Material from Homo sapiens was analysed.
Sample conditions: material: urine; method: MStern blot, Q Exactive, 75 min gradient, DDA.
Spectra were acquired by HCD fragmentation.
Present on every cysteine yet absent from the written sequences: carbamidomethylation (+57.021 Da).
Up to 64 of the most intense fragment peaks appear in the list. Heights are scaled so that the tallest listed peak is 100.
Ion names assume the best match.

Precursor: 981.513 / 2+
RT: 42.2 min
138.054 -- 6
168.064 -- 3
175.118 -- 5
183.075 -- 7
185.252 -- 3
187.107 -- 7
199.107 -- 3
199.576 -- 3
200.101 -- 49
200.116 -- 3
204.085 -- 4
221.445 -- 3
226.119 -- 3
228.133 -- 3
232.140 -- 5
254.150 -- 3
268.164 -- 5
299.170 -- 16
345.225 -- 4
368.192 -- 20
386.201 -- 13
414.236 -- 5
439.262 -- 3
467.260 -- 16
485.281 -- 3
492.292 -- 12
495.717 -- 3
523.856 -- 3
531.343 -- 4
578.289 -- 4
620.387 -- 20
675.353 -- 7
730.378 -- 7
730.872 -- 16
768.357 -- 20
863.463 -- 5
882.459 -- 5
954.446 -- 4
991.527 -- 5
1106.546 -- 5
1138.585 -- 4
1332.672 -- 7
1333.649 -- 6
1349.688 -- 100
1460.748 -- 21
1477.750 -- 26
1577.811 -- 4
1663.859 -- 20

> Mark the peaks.
- y1, 175.118
- y2, 232.140
- y3, 345.225
- y4, 492.292
- y5, 620.387
- y7, 863.463
- y8, 991.527
- y9, 1138.585
- y11, 1349.688
- y11^2, 675.353
- y12, 1477.750
- y14, 1663.859
- b2, 200.101
- b3, 299.170
- b4, 386.201
- y11-NH3, 1332.672
- y12-H2O^2, 730.378
- y12-NH3^2, 730.872
- b2-NH3, 183.075
- b4-H2O, 368.192
- b5-H2O, 467.260
- internal-VS, 187.107
- internal-QP, 226.119
- internal-QV, 228.133
- internal-QVSV, 414.236

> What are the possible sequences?
AQVSVQPNFQQDKFLGR (prob. 99%)

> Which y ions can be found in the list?
y1, y2, y3, y4, y5, y7, y8, y9, y11, y12 and y14.

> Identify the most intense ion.
m/z 1349.688 corresponds to y11, i.e. the last 11 residues (PNFQQDKFLGR), charge 1+.